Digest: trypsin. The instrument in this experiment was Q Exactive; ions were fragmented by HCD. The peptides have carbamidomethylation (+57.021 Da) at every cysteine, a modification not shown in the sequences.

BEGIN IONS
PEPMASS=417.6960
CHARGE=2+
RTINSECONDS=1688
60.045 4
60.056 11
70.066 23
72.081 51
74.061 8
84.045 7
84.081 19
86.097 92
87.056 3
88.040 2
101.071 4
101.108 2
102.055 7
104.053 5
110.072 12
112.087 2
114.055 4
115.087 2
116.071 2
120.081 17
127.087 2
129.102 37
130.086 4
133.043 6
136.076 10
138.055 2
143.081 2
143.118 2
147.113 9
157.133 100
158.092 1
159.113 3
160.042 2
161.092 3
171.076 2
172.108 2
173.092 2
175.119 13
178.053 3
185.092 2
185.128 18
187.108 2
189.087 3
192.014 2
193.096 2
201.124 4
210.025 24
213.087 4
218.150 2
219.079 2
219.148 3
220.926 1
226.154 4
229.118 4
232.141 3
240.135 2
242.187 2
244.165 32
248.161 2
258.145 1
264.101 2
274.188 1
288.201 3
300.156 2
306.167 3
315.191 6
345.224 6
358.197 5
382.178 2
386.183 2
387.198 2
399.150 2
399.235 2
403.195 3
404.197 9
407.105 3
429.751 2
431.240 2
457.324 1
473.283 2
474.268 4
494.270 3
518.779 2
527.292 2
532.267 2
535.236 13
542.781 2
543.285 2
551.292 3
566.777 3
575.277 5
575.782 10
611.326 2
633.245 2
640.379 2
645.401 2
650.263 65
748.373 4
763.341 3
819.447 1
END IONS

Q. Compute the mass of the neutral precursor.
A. A neutral mass of 833.377 Da follows from (m/z − 1.00728) × 2.

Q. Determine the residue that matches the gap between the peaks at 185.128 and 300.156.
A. With a residue mass of 115.027, aspartate (D) matches the gap of 115.028.

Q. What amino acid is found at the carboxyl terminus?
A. Lysine, i.e. K.

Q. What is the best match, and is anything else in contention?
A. AIDMCPK [very strong]

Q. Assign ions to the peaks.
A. a2 at 157.133, imm L/I at 86.097, y5 at 650.263, y1-H2O at 129.102, y2 at 244.165, imm P at 70.066, imm K-NH3 at 84.081, b2 at 185.128, y4 at 535.236, y1 at 147.113, y3 at 404.197, imm C(cam) at 133.043, imm M at 104.053, y1-NH3 at 130.086, y2-H2O at 226.154, int ID-CO at 201.124, int ID at 229.118, int DMC at 407.105, y6 at 763.341, b3 at 300.156, imm D at 88.040, imm K at 101.108, y6++ at 382.178, y3-H2O at 386.183